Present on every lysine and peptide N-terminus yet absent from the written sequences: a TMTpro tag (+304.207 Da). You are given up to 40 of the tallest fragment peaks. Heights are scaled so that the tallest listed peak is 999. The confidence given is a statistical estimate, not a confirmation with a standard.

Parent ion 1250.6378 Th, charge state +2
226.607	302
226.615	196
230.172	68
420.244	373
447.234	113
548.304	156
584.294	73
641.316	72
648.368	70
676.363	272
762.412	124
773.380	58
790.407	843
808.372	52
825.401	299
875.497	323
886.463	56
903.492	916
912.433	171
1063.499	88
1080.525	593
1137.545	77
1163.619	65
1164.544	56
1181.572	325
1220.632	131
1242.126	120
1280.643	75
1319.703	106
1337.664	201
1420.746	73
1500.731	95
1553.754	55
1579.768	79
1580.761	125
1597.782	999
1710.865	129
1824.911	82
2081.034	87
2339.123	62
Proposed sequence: DQQNLPYGVTPASPSGHSQGR (confidence 99%)
Modifications: only the fixed ones
Molecular formula: C100[13C]7H167N31[15N]2O36
Monoisotopic mass: 2499.2427 Da
Precursor error: +7.3 ppm
Backbone bonds with an ion: 15 of 20
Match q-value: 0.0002
Observed mass: 2499.261 Da
Ion assignments:
420.24	b1+
447.23	y4+
548.30	b2+
584.29	y5+
641.32	y6+
648.37	a3+
676.36	b3+
762.41	a4+
773.38	b4-NH3+
790.41	b4+
808.37	y8-NH3+
825.40	y8+
875.50	a5+
886.46	b5-NH3+
903.49	b5+
912.43	y9+
1063.50	y11-NH3+
1080.53	y11+
1163.62	b7+
1164.54	y12-NH3+
1181.57	y12+
1220.63	b8+
1242.13	prec-NH3++
1280.64	y13+
1319.70	b9+
1337.66	y14+
1420.75	b10+
1500.73	y15+
1579.77	y16-H2O+
1580.76	y16-NH3+
1597.78	y16+
1710.87	y17+
1824.91	y18+
2081.03	y20+

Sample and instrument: Origin (species): Mus musculus. Recorded for this sample: run type: fraction series; material: neocortex; fraction: basic pH fraction 54. The digesting enzyme was trypsin. MS2 spectra: HCD, acquired on Orbitrap Exploris 480.